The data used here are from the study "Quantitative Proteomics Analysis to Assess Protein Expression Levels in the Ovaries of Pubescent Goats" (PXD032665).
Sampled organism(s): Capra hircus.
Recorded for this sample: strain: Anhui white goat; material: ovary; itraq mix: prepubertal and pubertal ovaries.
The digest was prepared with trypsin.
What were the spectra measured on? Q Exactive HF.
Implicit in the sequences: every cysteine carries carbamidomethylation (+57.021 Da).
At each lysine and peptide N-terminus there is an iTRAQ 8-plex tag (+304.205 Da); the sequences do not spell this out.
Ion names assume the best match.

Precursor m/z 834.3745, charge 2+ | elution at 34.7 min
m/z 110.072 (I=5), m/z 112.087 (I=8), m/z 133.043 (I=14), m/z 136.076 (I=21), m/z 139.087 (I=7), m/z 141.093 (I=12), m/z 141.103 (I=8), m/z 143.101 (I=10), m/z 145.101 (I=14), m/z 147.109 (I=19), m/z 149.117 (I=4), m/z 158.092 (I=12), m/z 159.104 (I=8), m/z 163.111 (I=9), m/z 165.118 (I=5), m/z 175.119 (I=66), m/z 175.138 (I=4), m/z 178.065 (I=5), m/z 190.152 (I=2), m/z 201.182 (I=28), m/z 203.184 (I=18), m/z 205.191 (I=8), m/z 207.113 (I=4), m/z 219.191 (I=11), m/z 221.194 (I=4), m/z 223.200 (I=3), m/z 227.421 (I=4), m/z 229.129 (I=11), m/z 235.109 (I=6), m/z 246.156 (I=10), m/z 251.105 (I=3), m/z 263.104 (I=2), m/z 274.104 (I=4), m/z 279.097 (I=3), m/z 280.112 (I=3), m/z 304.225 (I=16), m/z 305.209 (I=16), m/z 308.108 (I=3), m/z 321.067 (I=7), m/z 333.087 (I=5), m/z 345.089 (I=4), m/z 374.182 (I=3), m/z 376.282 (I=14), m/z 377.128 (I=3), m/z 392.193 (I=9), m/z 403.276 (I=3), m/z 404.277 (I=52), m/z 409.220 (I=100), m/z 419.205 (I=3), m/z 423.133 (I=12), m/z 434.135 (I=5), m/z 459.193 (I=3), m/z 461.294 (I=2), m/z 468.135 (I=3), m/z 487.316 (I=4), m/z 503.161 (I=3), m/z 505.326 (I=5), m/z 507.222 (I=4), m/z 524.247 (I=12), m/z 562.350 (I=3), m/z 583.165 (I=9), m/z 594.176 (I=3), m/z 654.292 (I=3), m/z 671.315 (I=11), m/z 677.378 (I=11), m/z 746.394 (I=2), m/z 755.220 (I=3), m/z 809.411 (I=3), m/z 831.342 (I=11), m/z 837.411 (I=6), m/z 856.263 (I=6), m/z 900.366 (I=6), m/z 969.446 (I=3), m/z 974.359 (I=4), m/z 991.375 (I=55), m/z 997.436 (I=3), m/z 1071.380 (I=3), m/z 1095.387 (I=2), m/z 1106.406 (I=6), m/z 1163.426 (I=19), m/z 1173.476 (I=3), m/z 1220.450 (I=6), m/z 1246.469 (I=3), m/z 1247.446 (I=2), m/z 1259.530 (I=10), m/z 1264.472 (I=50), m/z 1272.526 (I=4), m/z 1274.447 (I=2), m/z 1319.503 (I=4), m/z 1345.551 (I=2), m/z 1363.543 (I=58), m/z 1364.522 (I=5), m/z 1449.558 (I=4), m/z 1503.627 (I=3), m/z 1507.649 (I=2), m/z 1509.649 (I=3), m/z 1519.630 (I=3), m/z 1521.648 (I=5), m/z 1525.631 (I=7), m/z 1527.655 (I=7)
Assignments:
175.119 y1
246.156 y2
409.220 y3
524.247 y4
671.315 y5
831.342 y6
991.375 y7
1106.406 y8
1163.426 y9
1264.472 y10
404.277 b1
505.326 b2
562.350 b3
677.378 b4
837.411 b5
997.436 b6
1259.530 b8
158.092 y1-17
229.129 y2-17
392.193 y3-17
507.222 y4-17
654.292 y5-17
974.359 y7-17
1246.469 y10-18
1247.446 y10-17
487.316 b2-18
376.282 a1
809.411 a5
969.446 a6
207.113 YA-28 internal
235.109 YA internal
251.105 DY-28 internal
263.104 FD internal
274.104 TGD internal
279.097 DY internal
280.112 CF-28 internal
308.108 CF internal
321.067 CC internal
333.087 GDC internal
423.133 CFD internal
434.135 TGDC internal
468.135 CCF internal
583.165 DCCF internal
112.087 Imm-R-17
133.043 Imm-C(cam)
136.076 Imm-Y
Peptide call: VTGDCCFDYAR - confident, 99%
PTMs: only the fixed ones | Molecular formula: C63[13C]7H106N19[15N]O23S2 | Monoisotopic mass: 1666.7386 Da | Intensity explained: 61% | Protein: Somatomedin B and thrombospondin type 1 domain containing (SBSPON, A0A452G4R8) | Measured neutral mass: 1666.734 Da | Order taken from the database: none